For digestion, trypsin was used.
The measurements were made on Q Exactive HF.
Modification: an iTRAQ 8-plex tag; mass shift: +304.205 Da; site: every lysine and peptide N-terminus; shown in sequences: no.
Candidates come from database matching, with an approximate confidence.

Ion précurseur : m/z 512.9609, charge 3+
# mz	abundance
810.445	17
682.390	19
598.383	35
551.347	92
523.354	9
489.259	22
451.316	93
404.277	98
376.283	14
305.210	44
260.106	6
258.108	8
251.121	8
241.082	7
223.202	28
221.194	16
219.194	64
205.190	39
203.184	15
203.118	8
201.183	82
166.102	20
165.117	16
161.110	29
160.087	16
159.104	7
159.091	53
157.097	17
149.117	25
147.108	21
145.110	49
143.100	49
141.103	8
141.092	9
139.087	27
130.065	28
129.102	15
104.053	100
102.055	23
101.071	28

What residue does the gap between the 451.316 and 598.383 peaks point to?
Peak-to-peak difference 147.067; matches phenylalanine (F), residue mass 147.068.

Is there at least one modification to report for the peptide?
None.

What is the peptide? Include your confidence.
#1 VFMQEFK	99%

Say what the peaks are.
101.071 Q immonium, 102.055 E immonium, 104.053 M immonium, 305.210 intact tag, 376.283 a1, 404.277 b1, 451.316 y1, 523.354 a2, 551.347 b2, 598.383 y2, 682.390 b3, 810.445 b4

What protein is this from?
Arp2/3 complex 34 kDa subunit (A0A3Q1EFI1), residues 180 to 186.